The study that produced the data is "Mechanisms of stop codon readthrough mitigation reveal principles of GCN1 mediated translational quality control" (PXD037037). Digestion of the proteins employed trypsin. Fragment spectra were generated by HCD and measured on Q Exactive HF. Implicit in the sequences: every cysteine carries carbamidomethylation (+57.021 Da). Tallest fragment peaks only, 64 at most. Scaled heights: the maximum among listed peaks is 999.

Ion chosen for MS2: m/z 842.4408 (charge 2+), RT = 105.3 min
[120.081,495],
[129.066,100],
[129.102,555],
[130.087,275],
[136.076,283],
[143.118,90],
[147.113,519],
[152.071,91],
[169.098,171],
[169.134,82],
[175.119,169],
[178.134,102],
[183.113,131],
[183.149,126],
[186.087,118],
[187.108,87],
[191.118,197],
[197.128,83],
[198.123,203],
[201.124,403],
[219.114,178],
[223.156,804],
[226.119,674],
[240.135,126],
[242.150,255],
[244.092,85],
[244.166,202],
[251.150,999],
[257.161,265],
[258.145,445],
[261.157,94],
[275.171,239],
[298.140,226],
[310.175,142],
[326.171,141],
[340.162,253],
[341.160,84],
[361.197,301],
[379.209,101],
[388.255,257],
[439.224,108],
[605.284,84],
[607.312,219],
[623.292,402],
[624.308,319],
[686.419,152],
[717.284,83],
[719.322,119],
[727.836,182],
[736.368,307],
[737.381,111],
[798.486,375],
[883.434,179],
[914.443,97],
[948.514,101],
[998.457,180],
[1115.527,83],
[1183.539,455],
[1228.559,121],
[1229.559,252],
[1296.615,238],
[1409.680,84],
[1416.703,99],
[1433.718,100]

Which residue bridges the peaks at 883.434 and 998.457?
The spacing of 115.023 matches aspartate (D), whose residue mass is 115.027.

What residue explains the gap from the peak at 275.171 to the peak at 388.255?
A difference of 113.084 is observed; it matches leucine or isoleucine (L/I), residue mass 113.084.

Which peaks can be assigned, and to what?
b2 at 251.150, a2 at 223.156, y1-H2O at 129.102, y1 at 147.113, imm. F at 120.081, b10 at 1183.539, y2-NH3 at 258.145, b6 at 736.368, b3-H2O at 361.197, y1-NH3 at 130.087, y2-H2O at 257.161, y3 at 388.255, int LQ at 242.150, y2 at 275.171, b11 at 1296.615, b8 at 998.457, b7 at 883.434, y6 at 686.419, int GQ at 186.087, b3 at 379.209, y8 at 948.514, y12 at 1433.718, y12-NH3 at 1416.703, int LF at 261.157

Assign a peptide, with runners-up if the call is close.
HLQEDLFDGQIIQK
P(correct): 99%
Other contenders: none close

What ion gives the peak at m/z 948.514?
You are looking at y8 at m/z 948.514, which corresponds to the last 8 residues (FDGQIIQK), charge 1+.